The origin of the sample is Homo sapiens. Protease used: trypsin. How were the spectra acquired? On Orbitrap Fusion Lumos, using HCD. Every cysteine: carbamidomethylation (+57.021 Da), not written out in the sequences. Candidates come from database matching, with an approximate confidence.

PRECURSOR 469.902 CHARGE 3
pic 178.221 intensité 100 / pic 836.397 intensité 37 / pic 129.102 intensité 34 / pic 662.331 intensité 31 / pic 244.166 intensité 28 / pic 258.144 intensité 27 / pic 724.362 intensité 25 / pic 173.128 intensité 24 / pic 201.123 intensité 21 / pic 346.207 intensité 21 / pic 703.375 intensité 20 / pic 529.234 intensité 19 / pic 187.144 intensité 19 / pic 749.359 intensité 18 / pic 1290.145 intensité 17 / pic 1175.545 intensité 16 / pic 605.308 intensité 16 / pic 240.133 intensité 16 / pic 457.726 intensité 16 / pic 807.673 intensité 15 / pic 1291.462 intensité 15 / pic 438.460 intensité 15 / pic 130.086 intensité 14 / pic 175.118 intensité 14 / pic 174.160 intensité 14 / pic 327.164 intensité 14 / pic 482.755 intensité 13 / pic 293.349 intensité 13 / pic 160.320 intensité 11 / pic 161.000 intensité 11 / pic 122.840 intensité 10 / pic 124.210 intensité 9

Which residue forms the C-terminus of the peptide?
Lysine (K).

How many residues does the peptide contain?
Its length is 12 residues.

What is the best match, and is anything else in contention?
LSEK(+114.04)SSGQMAQK
Estimated probability: 99%
Runners-up: none

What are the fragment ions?
| m/z | ion |
|---|---|
| 346.207 | y3 |
| 605.308 | y5 |
| 662.331 | y6 |
| 749.359 | y7 |
| 836.397 | y8 |
| 201.123 | b2 |
| 129.102 | y1-H2O |
| 130.086 | y1-NH3 |
| 258.144 | y2-NH3 |
| 173.128 | a2 |